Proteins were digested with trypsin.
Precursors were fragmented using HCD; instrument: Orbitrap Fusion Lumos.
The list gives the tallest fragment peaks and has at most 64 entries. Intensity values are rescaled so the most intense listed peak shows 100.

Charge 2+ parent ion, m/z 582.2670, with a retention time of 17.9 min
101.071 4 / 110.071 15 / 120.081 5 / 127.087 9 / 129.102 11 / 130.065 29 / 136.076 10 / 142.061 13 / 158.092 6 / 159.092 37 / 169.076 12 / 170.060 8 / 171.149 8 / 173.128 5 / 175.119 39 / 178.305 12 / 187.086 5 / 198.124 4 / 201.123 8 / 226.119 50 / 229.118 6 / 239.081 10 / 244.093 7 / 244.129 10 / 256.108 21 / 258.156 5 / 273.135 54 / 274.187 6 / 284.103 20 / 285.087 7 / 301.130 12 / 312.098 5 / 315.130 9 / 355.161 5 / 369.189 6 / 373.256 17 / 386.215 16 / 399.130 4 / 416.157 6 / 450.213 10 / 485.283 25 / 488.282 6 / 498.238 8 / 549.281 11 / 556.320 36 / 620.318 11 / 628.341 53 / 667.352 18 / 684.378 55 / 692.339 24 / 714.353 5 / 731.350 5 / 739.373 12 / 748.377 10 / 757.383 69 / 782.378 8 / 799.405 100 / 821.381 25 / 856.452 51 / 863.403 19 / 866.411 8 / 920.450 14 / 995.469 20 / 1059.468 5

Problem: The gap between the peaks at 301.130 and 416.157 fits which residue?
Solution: Gap of 115.027 observed, consistent with residue mass 115.027 for aspartate (D).

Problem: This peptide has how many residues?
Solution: Residue count: 9.

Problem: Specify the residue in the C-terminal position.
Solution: The residue is arginine (R).

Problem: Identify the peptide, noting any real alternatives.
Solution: NWDQAVQM(+15.99)R
Est. probability: 98%

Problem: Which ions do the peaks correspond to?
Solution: Imm-Q (101.07), y1-NH3 (158.09), Imm-W (159.09), y1 (175.12), y2-CH4SO (258.16), a2 (273.14), b2-NH3 (284.10), b2 (301.13), DQA internal (315.13), y3-CH4SO (386.22), b3-NH3 (399.13), b3 (416.16), y3 (450.21), y4-CH4SO (485.28), y4 (549.28), y5-CH4SO (556.32), y5 (620.32), y6-CH4SO (684.38), y6-NH3 (731.35), y6 (748.38), y7-CH4SO (799.41), y7 (863.40)

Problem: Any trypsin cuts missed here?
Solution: No site was missed.

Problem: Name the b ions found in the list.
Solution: b2 and b3.

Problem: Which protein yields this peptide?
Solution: ATP-dependent 6-phosphofructokinase (O3P69_000522, A0AAW0UUZ1), residues 554 to 562; the same sequence is also encoded elsewhere (other genes: 1).

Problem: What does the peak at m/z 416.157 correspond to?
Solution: The ion b3 gives the peak at m/z 416.157; it corresponds to the first 3 residues (NWD), charge 1+.